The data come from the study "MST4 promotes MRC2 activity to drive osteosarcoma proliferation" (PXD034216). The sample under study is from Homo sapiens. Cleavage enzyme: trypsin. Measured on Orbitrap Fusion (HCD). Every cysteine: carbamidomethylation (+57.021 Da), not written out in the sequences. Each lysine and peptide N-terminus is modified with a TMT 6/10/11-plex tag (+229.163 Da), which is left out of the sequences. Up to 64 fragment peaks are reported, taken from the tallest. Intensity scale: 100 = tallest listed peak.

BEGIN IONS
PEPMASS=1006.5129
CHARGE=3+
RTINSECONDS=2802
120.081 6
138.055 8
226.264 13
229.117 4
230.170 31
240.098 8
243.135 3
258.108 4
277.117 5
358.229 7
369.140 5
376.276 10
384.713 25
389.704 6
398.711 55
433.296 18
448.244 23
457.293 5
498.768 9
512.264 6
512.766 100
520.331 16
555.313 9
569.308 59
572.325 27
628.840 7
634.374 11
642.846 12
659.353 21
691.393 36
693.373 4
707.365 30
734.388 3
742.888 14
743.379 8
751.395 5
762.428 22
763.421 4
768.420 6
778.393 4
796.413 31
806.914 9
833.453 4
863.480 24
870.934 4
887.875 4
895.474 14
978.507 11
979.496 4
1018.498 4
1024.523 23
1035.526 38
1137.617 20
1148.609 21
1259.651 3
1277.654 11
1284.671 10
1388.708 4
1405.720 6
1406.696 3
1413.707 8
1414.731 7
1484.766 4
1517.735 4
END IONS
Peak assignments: 120.08 (immonium F) | 229.12 (int VE) | 230.17 (cleaved tag) | 240.10 (int QE-H2O) | 243.14 (int EL) | 258.11 (int QE) | 277.12 (int FE) | 358.23 (b1+) | 376.28 (y1+) | 389.70 (b5-H2O++) | 398.71 (b5++) | 433.30 (y2+) | 448.24 (b6++) | 457.29 (b2+) | 512.77 (b7++) | 520.33 (y3+) | 569.31 (b8++) | 572.33 (b3+) | 634.37 (y4+) | 642.85 (b9++) | 659.35 (b4+) | 691.39 (y5+) | 707.37 (b10++) | 742.89 (b11++) | 762.43 (y6+) | 768.42 (a5+) | 778.39 (b5-H2O+) | 796.41 (b5+) | 806.91 (b12++) | 863.48 (y7+) | 870.93 (b13++) | 895.47 (b6+) | 978.51 (y8+) | 1018.50 (y9-NH3+) | 1024.52 (b7+) | 1035.53 (y9+) | 1137.62 (b8+) | 1148.61 (y10+) | 1259.65 (y11-H2O+) | 1277.65 (y11+) | 1284.67 (b9+) | 1405.72 (y12+) | 1413.71 (b10+) | 1484.77 (b11+)
Top candidate: QVDSHVELFEAQQELGDTAGNSGK (0.99)
Elemental formula: C123[13C]8H207N33[15N]2O46
Error: +0.8 ppm
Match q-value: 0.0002
Protein's organism: Homo sapiens
Measured neutral mass: 3016.517 Da
Order not shown by the fragments: none